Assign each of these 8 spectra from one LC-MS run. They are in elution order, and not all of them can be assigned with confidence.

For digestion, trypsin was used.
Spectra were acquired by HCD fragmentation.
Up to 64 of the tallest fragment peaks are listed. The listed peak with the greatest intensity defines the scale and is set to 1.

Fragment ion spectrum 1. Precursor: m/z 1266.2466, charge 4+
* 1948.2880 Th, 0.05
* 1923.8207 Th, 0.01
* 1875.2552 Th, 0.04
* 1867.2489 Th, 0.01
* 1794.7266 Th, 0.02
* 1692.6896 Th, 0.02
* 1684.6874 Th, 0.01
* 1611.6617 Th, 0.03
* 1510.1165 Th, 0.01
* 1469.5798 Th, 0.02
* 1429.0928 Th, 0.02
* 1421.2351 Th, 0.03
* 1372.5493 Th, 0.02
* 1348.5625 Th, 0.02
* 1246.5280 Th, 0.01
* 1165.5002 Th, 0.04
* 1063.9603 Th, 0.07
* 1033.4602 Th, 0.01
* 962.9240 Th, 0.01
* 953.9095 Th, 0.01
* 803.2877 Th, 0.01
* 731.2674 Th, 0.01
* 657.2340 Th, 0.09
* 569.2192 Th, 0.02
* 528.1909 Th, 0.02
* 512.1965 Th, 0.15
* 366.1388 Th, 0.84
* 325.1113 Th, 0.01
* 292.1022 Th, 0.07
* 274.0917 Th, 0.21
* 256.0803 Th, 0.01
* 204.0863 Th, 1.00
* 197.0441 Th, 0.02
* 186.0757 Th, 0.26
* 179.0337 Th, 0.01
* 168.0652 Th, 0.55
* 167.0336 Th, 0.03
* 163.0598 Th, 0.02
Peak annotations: none made
Rank 1: none found

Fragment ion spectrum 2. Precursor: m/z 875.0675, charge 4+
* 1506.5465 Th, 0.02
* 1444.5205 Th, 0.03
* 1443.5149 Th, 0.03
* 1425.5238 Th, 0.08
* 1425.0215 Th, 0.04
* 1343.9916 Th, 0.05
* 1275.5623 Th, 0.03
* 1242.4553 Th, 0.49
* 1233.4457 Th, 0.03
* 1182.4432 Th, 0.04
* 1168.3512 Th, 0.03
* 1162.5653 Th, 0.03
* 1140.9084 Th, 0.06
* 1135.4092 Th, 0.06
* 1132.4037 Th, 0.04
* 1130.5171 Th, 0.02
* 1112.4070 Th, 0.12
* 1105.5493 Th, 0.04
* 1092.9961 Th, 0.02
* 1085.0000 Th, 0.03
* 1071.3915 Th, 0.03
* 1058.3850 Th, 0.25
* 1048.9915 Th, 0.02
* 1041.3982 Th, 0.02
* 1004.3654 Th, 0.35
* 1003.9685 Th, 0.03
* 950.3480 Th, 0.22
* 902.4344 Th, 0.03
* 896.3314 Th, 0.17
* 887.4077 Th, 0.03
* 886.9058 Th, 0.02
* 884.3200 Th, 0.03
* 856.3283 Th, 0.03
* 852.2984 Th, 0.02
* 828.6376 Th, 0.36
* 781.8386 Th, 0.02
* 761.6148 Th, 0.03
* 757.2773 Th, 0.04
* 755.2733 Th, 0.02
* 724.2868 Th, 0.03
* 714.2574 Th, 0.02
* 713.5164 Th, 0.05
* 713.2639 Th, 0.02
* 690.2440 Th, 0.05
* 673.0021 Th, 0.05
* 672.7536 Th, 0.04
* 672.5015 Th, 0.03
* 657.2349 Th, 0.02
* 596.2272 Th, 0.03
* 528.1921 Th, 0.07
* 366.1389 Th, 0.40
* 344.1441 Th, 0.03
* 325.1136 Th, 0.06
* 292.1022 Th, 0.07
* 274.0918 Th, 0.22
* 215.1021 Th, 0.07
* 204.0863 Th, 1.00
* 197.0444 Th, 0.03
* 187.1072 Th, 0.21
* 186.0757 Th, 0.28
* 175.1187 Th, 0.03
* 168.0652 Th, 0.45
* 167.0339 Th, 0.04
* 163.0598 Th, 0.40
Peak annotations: y1 +R 175.1187, y4 +TC[Carbamidomethyl]C[Carbamidomethyl] 596.2272, y5 +Q 724.2868, b2 +DV 215.1021, b3 +E 344.1441, b6 +C[Carbamidomethyl]GE 690.2440, b8 +GH 884.3200, b12 1443.5149, a2 187.1072, a8 856.3283, oxonium HexNAc-2H2O 168.0652, oxonium HexNAc-H2O 186.0757, oxonium HexNAc 204.0863, oxonium HexHexNAc 366.1389, oxonium Hex2HexNAc 528.1921, Y2⁴⁺ 672.5015, Y1³⁺ 828.6376, Y2³⁺ 896.3314, Y3³⁺ 950.3480, Y4³⁺ 1004.3654, Y5³⁺ 1058.3850, Y0²⁺ 1140.9084, Y1²⁺ 1242.4553, Y2²⁺ 1343.9916, Y3²⁺ 1425.0215, Y2⁴⁺ isotope 672.7536, Y2⁴⁺ 2nd isotope 673.0021, Y3²⁺ isotope 1425.5238, b12 isotope 1444.5205
Rank 1: DVEC[Carbamidomethyl]GEGHFC[Carbamidomethyl]HDNQTC[Carbamidomethyl]C[Carbamidomethyl]R plus an N-glycan near 1216 Da; its composition is open (probable)

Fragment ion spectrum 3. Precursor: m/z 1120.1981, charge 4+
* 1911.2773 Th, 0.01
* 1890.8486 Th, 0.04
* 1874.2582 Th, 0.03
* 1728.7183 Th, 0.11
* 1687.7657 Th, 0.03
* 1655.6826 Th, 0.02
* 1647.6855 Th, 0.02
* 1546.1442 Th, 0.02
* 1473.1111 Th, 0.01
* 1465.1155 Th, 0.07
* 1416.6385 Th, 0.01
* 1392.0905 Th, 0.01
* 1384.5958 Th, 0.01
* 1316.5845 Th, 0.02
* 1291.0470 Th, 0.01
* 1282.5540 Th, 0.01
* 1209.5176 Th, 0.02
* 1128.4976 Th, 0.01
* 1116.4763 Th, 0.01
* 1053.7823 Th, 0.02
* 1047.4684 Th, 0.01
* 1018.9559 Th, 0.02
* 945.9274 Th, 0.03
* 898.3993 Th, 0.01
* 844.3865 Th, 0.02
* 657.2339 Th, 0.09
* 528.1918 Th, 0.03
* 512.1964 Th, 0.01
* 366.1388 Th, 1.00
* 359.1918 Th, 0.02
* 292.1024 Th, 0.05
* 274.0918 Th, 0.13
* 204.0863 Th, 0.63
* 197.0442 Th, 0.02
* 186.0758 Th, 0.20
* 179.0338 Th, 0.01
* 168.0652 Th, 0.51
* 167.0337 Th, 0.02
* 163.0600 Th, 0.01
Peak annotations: y3 +PDK 359.1918, y10 1116.4763, y12 +SI 1316.5845, oxonium HexNAc-2H2O 168.0652, oxonium HexNAc-H2O 186.0758, oxonium HexNAc 204.0863, oxonium NeuAc-H2O 274.0918, oxonium NeuAc 292.1024, oxonium HexHexNAc 366.1388, oxonium HexHexNAcFuc 512.1964, oxonium Hex2HexNAc 528.1918, oxonium HexHexNAcNeuAc 657.2339, Y0²⁺ 844.3865, Y1²⁺ 945.9274, Y1+Fuc²⁺ 1018.9559, Y2²⁺ 1047.4684, Y3²⁺ 1128.4976, Y4²⁺ 1209.5176, Y0 1687.7657, Y1 1890.8486
Rank 1: NASVSISHNSC[Carbamidomethyl]TAPDK and an N-glycan of composition HexNAc6Hex7Fuc1NeuAc1 (+2789.999 Da), position not fixed by the fragments (probable)

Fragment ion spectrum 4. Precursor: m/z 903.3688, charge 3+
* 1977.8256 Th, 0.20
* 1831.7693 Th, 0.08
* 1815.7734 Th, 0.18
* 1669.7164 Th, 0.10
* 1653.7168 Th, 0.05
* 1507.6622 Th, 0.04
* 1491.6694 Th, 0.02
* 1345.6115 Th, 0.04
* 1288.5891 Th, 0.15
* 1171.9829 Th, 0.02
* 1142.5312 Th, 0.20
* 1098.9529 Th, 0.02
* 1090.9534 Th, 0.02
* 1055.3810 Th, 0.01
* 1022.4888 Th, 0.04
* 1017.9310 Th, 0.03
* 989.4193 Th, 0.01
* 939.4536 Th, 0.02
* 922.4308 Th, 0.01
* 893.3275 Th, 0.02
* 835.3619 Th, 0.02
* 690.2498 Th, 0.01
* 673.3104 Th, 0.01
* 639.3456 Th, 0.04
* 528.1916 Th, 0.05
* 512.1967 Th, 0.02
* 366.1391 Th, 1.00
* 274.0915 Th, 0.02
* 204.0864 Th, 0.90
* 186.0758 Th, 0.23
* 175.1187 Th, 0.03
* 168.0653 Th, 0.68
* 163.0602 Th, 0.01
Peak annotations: y1 +R 175.1187, y5 639.3456, oxonium HexNAc-2H2O 168.0653, oxonium HexNAc-H2O 186.0758, oxonium HexNAc 204.0864, oxonium HexHexNAc 366.1391, oxonium HexHexNAcFuc 512.1967, oxonium Hex2HexNAc 528.1916, Y2²⁺ 673.3104, Y4²⁺ 835.3619, Y0 939.4536, Y1 1142.5312, Y1+Fuc 1288.5891, Y2 1345.6115, Y2+Fuc 1491.6694, Y3 1507.6622, Y4 1669.7164, Y5 1831.7693
Rank 1: AN[Glycan:HexNAc4Hex5Fuc1]DTSYIR (probable)
Modifications: an N-glycan of composition HexNAc4Hex5Fuc1 on N2
Chemical formula: C107H174N16O64
Mass error: -0.3 ppm

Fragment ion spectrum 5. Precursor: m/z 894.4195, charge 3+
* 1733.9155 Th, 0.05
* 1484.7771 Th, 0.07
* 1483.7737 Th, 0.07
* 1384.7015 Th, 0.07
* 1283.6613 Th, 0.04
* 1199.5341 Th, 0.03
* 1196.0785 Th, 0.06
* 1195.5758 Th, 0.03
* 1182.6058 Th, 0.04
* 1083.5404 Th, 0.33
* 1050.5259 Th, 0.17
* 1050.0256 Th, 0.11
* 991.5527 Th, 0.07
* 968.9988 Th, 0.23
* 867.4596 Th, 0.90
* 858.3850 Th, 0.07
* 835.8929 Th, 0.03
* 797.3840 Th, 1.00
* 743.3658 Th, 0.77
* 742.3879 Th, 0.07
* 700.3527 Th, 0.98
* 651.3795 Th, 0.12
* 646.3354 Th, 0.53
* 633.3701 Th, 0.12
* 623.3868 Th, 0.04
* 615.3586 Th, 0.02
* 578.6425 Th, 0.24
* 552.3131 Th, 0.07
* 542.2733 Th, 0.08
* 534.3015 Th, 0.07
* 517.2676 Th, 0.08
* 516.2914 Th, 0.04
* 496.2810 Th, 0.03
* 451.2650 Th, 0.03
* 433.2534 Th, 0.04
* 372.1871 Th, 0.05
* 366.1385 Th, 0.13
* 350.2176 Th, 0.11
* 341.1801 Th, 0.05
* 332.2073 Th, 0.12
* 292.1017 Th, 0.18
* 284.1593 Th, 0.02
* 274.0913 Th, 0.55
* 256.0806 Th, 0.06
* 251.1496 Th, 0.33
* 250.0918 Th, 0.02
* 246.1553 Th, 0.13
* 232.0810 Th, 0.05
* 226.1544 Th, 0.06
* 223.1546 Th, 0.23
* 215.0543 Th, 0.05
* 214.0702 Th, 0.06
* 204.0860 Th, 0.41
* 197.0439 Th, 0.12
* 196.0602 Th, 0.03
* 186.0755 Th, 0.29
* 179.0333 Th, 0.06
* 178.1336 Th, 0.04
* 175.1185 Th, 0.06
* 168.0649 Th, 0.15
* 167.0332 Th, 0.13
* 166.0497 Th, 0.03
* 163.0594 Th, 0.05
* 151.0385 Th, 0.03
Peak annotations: y1 +R 175.1185, y2 +A 246.1553, y5 +AAE 517.2676, y7 +PE 743.3658, y7²⁺ 372.1871, y8 +D 858.3850, y10 +PK 1083.5404, y10²⁺ 542.2733, y11 +V 1182.6058, y12 +T 1283.6613, y13 +T 1384.7015, y14 +V 1483.7737, y14²⁺ 742.3879, b2 +HL 251.1496, b3 +V 350.2176, b4 +T 451.2650, b5 +T 552.3131, b6 +V 651.3795, b9 +PKD 991.5527, b9²⁺ 496.2810, b3-H2O 332.2073, b4-H2O 433.2534, b5-H2O 534.3015, b6-H2O 633.3701, a2 223.1546, a6 623.3868, oxonium HexNAc-2H2O 168.0649, oxonium HexNAc-H2O 186.0755, oxonium HexNAc 204.0860, oxonium NeuAc-H2O 274.0913, oxonium NeuAc 292.1017, oxonium HexHexNAc 366.1385, Y0³⁺ 578.6425, Y1³⁺ 646.3354, Y0²⁺ 867.4596, Y1²⁺ 968.9988, Y0 1733.9155, int PK 226.1544, int PKD 341.1801, y14 isotope 1484.7771
Rank 1: HLVTTVPKDPEAAEAR plus O-linked sugar of composition HexNAc1Hex1NeuAc2 (+947.323 Da), site not determined (probable)

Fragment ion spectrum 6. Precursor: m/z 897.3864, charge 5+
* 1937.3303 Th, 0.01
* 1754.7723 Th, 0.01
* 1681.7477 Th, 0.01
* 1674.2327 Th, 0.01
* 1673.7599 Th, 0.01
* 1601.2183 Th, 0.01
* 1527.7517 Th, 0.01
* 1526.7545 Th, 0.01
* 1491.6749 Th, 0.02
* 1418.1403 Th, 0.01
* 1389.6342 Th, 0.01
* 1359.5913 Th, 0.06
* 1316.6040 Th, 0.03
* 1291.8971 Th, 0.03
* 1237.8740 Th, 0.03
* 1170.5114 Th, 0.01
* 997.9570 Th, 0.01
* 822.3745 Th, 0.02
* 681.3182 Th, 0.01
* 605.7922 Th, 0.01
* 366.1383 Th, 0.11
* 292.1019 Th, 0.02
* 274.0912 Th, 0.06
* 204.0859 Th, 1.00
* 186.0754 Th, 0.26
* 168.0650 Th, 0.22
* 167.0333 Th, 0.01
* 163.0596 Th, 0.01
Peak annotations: none made
Rank 1: unassigned

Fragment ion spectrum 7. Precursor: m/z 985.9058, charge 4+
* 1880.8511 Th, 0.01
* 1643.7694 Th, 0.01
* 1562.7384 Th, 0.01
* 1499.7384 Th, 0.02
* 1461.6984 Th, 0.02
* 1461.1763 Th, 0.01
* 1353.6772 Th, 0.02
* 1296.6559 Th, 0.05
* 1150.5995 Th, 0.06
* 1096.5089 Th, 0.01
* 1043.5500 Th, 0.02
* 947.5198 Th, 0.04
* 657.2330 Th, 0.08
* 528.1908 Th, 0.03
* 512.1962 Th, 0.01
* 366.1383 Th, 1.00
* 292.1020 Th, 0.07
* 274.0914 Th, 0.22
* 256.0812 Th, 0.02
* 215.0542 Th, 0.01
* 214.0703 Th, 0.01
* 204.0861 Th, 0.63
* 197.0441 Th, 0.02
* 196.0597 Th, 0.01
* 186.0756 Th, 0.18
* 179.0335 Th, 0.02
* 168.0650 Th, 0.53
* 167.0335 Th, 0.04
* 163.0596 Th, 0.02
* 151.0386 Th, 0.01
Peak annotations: none made
Rank 1: none found

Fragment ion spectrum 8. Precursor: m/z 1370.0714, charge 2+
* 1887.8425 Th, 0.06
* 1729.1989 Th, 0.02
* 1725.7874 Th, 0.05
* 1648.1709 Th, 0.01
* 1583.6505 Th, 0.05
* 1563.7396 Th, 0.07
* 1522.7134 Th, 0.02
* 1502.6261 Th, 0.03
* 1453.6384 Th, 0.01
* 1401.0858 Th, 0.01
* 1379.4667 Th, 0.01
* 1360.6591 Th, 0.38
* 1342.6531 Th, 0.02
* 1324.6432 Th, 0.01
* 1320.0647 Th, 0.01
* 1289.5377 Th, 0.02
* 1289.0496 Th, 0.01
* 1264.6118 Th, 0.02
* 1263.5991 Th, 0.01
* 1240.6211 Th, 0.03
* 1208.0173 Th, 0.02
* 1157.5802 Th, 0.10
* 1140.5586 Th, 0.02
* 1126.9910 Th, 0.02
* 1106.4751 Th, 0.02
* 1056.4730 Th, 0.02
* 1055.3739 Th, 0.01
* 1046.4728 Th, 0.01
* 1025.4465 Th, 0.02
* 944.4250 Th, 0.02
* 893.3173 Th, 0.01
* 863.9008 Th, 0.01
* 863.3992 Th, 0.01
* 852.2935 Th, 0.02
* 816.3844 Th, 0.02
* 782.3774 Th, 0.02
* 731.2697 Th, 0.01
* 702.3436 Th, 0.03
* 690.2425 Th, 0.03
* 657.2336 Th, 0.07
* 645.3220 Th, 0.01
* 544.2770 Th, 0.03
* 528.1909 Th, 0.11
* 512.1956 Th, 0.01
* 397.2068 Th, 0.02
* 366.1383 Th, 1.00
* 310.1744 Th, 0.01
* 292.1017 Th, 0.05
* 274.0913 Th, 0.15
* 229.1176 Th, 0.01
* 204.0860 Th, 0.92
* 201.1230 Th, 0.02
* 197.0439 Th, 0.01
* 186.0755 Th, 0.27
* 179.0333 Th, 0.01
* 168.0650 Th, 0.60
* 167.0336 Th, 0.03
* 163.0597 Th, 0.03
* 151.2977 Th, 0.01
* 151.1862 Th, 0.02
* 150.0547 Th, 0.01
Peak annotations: y2 +YK 310.1744, y3 +S 397.2068, y4 +F 544.2770, y5 +T 645.3220, y6 +G 702.3436, y7 +N 816.3844, b2 +DI 229.1176, a2 201.1230, oxonium HexNAc-2H2O 168.0650, oxonium HexNAc-H2O 186.0755, oxonium HexNAc 204.0860, oxonium HexHexNAc 366.1383, oxonium Hex2HexNAc 528.1909, Y2²⁺ 782.3774, Y3²⁺ 863.3992, Y4²⁺ 944.4250, Y5²⁺ 1025.4465, Y0 1157.5802, Y1 1360.6591, Y2 1563.7396, Y3 1725.7874, Y4 1887.8425, Y3²⁺ isotope 863.9008
Rank 1: DILNGTFSYK with an N-glycan of about 1582 Da, composition not settled (probable)